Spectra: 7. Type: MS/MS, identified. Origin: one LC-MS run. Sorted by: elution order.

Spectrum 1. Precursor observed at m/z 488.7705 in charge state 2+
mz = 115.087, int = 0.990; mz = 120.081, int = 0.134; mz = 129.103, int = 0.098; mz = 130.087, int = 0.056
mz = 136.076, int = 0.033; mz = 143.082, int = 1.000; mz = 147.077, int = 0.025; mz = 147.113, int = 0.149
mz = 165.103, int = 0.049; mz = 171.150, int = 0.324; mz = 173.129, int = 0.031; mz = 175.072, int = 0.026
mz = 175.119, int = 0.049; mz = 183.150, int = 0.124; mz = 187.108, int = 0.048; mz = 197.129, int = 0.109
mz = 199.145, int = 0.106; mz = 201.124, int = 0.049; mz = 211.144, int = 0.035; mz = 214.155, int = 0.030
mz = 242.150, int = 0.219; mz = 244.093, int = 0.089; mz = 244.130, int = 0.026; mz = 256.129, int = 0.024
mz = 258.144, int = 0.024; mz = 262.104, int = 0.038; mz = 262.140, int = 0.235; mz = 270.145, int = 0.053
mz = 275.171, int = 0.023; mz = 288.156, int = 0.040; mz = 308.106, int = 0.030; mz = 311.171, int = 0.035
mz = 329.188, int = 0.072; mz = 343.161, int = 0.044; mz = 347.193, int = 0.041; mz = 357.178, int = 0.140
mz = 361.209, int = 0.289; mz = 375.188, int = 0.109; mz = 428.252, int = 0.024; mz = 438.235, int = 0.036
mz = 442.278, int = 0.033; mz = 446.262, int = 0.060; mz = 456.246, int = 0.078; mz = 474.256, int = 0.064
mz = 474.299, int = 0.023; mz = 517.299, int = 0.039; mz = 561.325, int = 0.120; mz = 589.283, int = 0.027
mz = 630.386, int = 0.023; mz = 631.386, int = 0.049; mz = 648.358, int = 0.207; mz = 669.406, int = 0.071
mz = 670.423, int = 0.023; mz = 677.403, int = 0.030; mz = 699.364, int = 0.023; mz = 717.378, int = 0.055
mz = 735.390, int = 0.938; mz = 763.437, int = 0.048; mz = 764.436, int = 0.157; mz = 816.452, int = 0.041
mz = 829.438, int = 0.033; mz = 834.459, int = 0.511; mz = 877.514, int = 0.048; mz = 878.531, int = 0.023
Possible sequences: {"[Carbamyl]-VVSSSIVDK": "99%"}
Precursor neutral mass: 975.526 Da; Residues the ladder does not order: S5-I6
Interpreted peaks:
a1	115.087
y1-H2O	129.103
y1-NH3	130.087
b1	143.082
internal SS-CO	147.077
y1	147.113
internal SI-CO	173.129
internal SS	175.072
internal VS	187.108
internal SI	201.124
a2	214.155
b2	242.150
internal SSS-H2O	244.093
y2-H2O	244.130
internal SSS	262.104
y2	262.140
internal SSI-H2O	270.145
internal SSI	288.156
b3-H2O	311.171
y3	361.209
internal SSSI	375.188
y5	561.325
y6	648.358
y7-H2O	717.378
y7	735.390
y8-H2O	816.452
y8	834.459

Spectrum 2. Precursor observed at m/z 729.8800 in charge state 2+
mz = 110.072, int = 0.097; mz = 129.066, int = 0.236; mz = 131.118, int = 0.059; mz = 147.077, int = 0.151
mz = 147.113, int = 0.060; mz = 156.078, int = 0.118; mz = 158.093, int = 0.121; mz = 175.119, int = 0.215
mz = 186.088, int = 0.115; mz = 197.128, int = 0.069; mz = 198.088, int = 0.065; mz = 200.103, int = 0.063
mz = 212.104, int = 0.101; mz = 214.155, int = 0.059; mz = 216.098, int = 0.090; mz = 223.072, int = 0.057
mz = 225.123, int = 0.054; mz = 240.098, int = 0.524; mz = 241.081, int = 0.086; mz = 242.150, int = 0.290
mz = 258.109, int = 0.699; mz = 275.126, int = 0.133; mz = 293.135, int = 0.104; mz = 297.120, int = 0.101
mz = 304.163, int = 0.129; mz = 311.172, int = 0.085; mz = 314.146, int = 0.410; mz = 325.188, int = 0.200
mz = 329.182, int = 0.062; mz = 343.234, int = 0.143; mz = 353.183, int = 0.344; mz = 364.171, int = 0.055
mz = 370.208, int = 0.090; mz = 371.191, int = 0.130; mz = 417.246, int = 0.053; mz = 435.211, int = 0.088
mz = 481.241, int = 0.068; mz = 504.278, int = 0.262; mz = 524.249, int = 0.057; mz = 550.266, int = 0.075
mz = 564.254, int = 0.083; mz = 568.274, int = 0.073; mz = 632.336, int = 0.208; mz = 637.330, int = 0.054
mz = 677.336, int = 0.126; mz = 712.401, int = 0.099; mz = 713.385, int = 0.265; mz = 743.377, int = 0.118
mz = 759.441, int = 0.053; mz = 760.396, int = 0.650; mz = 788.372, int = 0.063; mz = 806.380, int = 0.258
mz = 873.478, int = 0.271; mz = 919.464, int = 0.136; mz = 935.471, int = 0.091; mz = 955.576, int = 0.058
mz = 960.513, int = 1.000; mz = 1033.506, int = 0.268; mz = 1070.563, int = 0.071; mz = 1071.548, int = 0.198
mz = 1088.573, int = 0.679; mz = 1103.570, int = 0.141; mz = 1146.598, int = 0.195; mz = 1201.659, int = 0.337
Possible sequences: {"Q[Deamidated]QIQSIQQSIER": "90%", "QQ[Deamidated]IQSIQQSIER": "10%"}
These differ only in where the modification sits.
Precursor neutral mass: 1457.745 Da; Residues the ladder does not order: Q1-Q2
Interpreted peaks, assuming the first:
y1-NH3	158.093
y1	175.119
internal QS-H2O	198.088
internal QI-CO	214.155
internal QS	216.098
b2-H2O	240.098
b2-NH3	241.081
internal QI	242.150
b2	258.109
y2	304.163
internal IQS-H2O	311.172
internal IQS	329.182
b3-H2O	353.183
internal QIQ	370.208
b3	371.191
y3	417.246
b4-H2O	481.241
y4	504.278
b5-H2O	568.274
y5	632.336
y6	760.396
y7	873.478
y8	960.513
y9-H2O	1070.563
y9-NH3	1071.548
y9	1088.573
y10	1201.659

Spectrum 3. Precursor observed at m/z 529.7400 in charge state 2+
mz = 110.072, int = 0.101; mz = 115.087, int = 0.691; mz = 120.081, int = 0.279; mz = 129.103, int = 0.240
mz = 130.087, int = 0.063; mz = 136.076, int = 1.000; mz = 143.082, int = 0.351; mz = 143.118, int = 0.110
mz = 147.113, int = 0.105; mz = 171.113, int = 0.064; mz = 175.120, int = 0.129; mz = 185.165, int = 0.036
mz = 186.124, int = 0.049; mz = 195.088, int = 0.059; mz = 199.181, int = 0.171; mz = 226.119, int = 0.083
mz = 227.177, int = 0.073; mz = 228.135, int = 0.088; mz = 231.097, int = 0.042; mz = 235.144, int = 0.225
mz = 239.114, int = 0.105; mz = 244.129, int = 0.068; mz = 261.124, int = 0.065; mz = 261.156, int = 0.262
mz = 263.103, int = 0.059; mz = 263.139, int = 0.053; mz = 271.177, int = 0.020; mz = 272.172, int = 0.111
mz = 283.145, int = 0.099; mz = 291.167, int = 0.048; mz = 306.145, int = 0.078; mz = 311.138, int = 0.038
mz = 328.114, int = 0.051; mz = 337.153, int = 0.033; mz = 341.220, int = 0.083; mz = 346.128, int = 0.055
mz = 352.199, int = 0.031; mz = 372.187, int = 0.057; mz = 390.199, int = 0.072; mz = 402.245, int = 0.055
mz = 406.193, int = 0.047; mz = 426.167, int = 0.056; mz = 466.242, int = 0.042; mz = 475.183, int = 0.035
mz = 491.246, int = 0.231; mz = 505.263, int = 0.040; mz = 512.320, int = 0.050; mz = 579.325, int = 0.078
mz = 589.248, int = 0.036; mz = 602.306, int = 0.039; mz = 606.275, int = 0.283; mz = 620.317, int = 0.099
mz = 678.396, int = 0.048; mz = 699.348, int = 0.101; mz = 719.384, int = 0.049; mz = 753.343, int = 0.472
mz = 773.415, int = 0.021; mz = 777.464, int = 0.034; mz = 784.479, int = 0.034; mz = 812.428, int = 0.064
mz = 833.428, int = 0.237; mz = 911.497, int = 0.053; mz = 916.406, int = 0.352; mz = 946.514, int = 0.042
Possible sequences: {"[Carbamyl]-VYFDTENK": "90%"}
Precursor neutral mass: 1057.465 Da; Residues the ladder does not order: none
Interpreted peaks:
a1	115.087
immonium F	120.081
y1-H2O	129.103
y1-NH3	130.087
immonium Y	136.076
b1	143.082
y1	147.113
internal TE	231.097
y2-NH3	244.129
y2	261.156
internal FD	263.103
internal YF-CO	283.145
b2	306.145
internal YF	311.138
y3-H2O	372.187
y3	390.199
internal YFD	426.167
y4	491.246
y5-NH3	589.248
y5	606.275
y6	753.343
y7	916.406

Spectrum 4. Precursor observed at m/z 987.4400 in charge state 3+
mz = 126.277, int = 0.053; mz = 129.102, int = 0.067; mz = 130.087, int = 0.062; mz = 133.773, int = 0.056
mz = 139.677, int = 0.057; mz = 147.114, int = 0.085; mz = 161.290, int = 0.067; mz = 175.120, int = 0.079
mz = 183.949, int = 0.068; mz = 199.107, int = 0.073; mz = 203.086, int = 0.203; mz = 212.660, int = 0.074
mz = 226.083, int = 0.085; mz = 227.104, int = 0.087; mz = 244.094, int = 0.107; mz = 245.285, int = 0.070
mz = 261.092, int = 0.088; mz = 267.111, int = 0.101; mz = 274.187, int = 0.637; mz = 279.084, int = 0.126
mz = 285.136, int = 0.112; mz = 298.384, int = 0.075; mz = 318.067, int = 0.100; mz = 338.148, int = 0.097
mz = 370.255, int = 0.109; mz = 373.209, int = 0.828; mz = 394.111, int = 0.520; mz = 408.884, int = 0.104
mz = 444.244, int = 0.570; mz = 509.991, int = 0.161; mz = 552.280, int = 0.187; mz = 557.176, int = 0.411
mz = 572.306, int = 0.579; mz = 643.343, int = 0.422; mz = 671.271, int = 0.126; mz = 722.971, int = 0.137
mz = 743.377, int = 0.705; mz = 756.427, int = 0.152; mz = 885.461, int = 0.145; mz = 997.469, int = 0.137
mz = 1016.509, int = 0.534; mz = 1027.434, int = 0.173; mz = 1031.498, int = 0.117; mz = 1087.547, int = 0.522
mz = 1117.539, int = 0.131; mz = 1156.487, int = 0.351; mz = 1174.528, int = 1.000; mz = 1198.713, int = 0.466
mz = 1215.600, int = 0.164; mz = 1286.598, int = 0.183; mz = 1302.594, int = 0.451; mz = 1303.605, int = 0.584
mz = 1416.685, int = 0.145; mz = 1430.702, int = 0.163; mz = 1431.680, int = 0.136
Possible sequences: {"EHASC[Carbamidomethyl]GQTGVENMQNTQAMELAGAAPEK as its M+1 isotope": "90%"}
Precursor neutral mass: 2959.298 Da (M+1 peak); Residues the ladder does not order: E1-H2, S4-V10, N12-Q14, N15-T16, G23-A24, P26-E27
Interpreted peaks:
y1-H2O	129.102
y1-NH3	130.087
y1	147.114
internal PE-CO	199.107
internal AM	203.086
internal EN-H2O	226.083
internal PE	227.104
internal EN	244.094
internal ME	261.092
b2	267.111
b3	338.148
y3	373.209
y4	444.244
y6	572.306
y7	643.343
y8	756.427
y9	885.461
y10	1016.509
b10	1027.434
y11	1087.547
b11	1156.487
y12	1215.600
y25-H2O 2+	1302.594
y14	1430.702

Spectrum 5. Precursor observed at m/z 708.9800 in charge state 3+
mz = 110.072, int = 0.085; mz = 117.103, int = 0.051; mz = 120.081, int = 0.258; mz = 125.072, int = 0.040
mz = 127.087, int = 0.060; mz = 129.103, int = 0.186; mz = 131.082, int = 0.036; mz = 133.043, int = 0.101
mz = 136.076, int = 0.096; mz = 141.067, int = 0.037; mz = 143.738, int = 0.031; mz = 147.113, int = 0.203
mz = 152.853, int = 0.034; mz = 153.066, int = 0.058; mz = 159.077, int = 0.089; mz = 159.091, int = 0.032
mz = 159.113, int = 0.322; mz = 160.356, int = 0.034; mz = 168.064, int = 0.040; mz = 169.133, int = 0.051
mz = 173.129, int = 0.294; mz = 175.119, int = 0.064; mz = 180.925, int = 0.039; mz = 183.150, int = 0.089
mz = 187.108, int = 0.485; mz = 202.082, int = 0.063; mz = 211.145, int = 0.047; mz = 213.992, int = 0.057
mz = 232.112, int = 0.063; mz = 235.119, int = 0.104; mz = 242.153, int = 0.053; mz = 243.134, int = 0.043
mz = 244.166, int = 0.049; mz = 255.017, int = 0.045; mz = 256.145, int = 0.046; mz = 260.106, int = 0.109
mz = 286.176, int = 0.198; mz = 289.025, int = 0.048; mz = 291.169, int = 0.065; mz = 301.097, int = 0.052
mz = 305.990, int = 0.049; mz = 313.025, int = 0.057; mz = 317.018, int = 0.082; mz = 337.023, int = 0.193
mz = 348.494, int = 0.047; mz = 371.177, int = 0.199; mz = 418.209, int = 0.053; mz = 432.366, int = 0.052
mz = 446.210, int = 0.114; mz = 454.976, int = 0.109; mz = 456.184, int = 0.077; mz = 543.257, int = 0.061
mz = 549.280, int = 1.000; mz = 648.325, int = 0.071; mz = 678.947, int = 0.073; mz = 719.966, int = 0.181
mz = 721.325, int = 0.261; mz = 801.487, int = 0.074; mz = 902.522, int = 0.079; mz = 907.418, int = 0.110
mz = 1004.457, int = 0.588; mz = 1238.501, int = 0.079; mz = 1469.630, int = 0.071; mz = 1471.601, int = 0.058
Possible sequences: {"SVVC[Carbamidomethyl]PIC[Carbamidomethyl]ASM[Oxidation]PWGDPNYR": "99%"}
Precursor neutral mass: 2123.918 Da; Residues the ladder does not order: S1-V2, I6-A8, S9-M10, G13-D14, P15-Y17
Interpreted peaks:
internal AS-CO	131.082
immonium C(cam)	133.043
immonium Y	136.076
internal AS-H2O	141.067
internal AS	159.077
immonium W	159.091
a2	159.113
y1	175.119
internal PI-CO	183.150
b2	187.108
internal PI	211.145
internal VC[Carbamidomethyl]-CO	232.112
internal VC[Carbamidomethyl]	260.106
b3	286.176
internal C[Carbamidomethyl]PI	371.177
a4	418.209
b4	446.210
b5	543.257
y4	549.280
y6	721.325
y7	907.418
y8	1004.457
y10	1238.501

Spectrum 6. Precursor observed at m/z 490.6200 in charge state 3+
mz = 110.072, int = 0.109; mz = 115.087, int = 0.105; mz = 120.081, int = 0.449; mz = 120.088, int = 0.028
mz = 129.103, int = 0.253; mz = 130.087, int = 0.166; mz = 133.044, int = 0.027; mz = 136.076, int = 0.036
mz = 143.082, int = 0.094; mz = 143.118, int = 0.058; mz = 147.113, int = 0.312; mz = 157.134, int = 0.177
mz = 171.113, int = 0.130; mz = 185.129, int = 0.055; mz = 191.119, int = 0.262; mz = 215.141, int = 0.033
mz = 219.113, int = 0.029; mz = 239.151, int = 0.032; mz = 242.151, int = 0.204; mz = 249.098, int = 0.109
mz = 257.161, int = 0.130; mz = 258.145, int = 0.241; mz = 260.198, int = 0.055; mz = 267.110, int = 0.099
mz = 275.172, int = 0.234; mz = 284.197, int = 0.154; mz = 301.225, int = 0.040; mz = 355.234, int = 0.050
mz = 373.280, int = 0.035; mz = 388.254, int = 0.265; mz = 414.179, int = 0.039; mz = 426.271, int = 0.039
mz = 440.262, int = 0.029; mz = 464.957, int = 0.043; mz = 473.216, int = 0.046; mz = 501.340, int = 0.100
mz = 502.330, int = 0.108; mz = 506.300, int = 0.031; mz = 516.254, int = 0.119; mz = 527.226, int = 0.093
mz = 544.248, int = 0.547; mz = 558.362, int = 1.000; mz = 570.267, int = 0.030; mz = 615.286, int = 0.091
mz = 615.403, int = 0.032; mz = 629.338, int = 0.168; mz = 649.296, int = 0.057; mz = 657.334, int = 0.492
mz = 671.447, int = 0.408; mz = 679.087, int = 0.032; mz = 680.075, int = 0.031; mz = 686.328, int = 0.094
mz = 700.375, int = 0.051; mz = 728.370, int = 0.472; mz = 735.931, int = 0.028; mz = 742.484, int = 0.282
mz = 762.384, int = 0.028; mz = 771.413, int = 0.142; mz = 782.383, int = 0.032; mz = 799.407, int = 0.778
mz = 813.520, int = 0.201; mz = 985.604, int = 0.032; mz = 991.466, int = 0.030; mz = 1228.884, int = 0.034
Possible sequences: {"NSRDAIAALGLLQK": "99%"}
Precursor neutral mass: 1468.838 Da; Residues the ladder does not order: N1-D4
Interpreted peaks:
internal AA-CO	115.087
y1-H2O	129.103
y1-NH3	130.087
internal AA	143.082
internal LG-CO	143.118
y1	147.113
internal AI-CO	157.134
internal LG	171.113
internal AI	185.129
internal LQ	242.151
y2-H2O	257.161
y2-NH3	258.145
y2	275.172
internal LGL	284.197
internal LLQ	355.234
y3	388.254
b4	473.216
y4	501.340
a5	516.254
b5-NH3	527.226
b5	544.248
y5	558.362
a6	629.338
b6	657.334
y6	671.447
a7	700.375
b7	728.370
y7	742.484
a8	771.413
b8-NH3	782.383
b8	799.407
y8	813.520

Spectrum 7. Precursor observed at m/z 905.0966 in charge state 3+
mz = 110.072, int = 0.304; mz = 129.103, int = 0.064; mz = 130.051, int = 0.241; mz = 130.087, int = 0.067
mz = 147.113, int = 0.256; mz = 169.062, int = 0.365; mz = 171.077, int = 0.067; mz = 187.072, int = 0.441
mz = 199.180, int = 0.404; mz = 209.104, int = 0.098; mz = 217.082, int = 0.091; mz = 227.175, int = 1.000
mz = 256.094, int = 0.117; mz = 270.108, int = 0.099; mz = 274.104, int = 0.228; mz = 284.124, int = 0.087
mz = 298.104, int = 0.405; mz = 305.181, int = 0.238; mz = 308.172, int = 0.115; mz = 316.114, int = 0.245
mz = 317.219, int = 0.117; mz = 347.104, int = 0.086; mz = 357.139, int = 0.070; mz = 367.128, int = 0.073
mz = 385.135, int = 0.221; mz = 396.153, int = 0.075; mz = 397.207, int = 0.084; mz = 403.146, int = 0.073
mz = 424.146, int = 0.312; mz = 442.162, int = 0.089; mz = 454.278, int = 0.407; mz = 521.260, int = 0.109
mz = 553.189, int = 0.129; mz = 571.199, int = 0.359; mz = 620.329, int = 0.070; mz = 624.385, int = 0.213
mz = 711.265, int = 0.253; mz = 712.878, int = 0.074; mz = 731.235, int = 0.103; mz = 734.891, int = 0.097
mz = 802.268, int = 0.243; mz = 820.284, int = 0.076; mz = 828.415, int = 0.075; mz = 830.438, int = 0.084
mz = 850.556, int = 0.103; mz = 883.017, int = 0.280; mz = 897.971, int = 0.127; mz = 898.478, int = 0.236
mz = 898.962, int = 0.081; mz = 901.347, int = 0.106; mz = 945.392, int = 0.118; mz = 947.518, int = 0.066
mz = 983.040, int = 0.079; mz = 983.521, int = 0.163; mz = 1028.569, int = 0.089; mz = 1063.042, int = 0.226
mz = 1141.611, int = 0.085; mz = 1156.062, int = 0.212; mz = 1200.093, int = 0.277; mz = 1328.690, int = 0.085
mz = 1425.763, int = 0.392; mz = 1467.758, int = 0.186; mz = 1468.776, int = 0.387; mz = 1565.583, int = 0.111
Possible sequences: {"EGESGEC[Carbamidomethyl]AVAESEDRAADLLAVHAVK": "90%"}
Precursor neutral mass: 2712.268 Da; Residues the ladder does not order: E1-G2, G5-E6, C7-A8, A10-D18, A21-V22, A24-V25
Interpreted peaks:
immonium H	110.072
y1-H2O	129.103
y1-NH3	130.087
y1	147.113
b2-H2O	169.062
b2	187.072
internal LL-CO	199.180
internal HA	209.104
internal ES	217.082
internal LL	227.175
internal GES-H2O	256.094
internal GES	274.104
b3-H2O	298.104
internal AVH	308.172
b3	316.114
y3	317.219
internal GEC[Carbamidomethyl]	347.104
b4-H2O	385.135
b4	403.146
b5-H2O	442.162
y4	454.278
b6-H2O	571.199
y6	624.385
b7-H2O	731.235
b8-H2O	802.268
b8	820.284
y8	850.556
y17 2+	897.971
y17 2+ isotope	898.478
b9-H2O	901.347
y18 2+	947.518
y20 2+	1063.042
y22 2+	1156.062

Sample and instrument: The sample was prepared from Homo sapiens. Experimental condition: strain: HEK293T; material: cells; method: Q Exactive, data-dependent MS/MS. The protease here was trypsin. Precursors were fragmented using HCD.